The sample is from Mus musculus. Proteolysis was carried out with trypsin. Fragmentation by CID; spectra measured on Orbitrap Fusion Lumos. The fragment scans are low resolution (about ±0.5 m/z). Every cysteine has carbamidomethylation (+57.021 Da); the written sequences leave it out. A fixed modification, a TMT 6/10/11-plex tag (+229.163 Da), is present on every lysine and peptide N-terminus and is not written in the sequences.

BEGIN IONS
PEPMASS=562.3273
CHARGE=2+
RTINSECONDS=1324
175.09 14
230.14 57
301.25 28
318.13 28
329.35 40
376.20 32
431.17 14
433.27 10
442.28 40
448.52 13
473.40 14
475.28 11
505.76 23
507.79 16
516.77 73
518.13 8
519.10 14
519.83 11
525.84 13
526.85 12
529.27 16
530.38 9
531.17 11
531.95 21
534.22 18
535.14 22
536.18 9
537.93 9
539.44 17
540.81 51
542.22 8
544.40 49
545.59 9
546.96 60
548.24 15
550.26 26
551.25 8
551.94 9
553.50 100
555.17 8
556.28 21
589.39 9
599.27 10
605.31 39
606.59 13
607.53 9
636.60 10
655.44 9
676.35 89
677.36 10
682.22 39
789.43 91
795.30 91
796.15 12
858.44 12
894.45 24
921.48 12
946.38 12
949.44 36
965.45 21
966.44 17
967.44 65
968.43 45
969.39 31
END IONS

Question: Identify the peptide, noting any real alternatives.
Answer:
#1 VLYALCR (confidence 99%)

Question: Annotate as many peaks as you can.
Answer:
175.09,y(1)+
301.25,a(1)+
431.17,y(3)-NH3+
442.28,b(2)+
519.10,y(4)+
553.50,p-H2O++
605.31,b(3)+
676.35,b(4)+
677.36,b(4)+ iso1
682.22,y(5)+
789.43,b(5)+
795.30,y(6)+
796.15,y(6)+ iso1
921.48,a(6)+
949.44,b(6)+

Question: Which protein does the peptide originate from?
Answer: Peroxisomal membrane protein 4 (Pxmp4, Q9JJW0), residues 134 to 140.

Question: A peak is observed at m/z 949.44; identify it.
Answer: The peak at m/z 949.44 comes from b(6)+, that is, the first 6 residues (VLYALC), charge 1+.

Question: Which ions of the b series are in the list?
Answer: b2, b3, b4, b5 and b6.